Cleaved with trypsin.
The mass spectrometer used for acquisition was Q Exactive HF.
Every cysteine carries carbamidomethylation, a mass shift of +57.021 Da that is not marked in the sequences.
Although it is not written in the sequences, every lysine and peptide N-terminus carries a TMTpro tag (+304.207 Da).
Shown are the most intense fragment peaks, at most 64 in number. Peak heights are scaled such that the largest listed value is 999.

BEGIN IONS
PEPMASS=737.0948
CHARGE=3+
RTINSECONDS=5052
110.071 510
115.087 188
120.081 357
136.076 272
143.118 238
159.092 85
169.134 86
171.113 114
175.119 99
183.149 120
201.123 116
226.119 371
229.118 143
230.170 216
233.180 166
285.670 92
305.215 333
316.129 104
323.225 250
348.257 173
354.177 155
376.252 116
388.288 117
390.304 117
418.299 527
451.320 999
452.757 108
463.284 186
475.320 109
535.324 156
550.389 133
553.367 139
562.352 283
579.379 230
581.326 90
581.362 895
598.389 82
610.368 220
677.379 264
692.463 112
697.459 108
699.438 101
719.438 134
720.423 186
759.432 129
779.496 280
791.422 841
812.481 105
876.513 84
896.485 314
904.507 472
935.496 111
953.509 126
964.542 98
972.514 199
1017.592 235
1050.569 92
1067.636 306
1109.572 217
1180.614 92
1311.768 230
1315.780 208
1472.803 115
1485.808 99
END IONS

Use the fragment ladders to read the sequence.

Precursor at m/z 737.0948 and 3+, hence neutral mass 2208.263 Da.

y series, reading in from the C-terminus, initial value water plus a proton (19.018):
y1 451.320: +432.302 = K(+304.21)
y2 579.379: +128.059 = Q
y3 692.463: +113.084 = L/I
y4 779.496: +87.033 = S
How far from the last y ion to MH+? 1429.77 = residues left unassigned

From the N-terminus, the b series, with one proton (1.007) as its origin:
b2 463.284: +462.277 = a mass that would fit A + S, or G + T, after taking off the terminal +304.21
b3 562.352: +99.068 = V
b4 677.379: +115.027 = D
b5 791.422: +114.043 = N
b6 904.507: +113.085 = L/I
b7 1017.592: +113.085 = L/I

b 1017.592 plus y 779.496 differs from the neutral mass plus two protons by 413.19 = residues left unassigned

That gives {462.277}VDNLL{413.19}SLQK; these steps do not settle the rest. Mass does not tell L from I, so L stands for either.

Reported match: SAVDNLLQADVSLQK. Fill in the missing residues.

The gap of 462.277 is (tmtpro)-SA, calculated 462.276.
The gap of 413.19 is QADV, calculated 413.191.
Its calculated mass is 2208.261 Da, and the precursor gives 2208.263.

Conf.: 99%
Annotated peaks: [(305.215, "intact tag"), (451.320, "y1"), (463.284, "b2"), (562.352, "b3"), (579.379, "y2"), (677.379, "b4"), (692.463, "y3"), (779.496, "y4"), (791.422, "b5"), (876.513, "a6"), (904.507, "b6"), (1017.592, "b7")]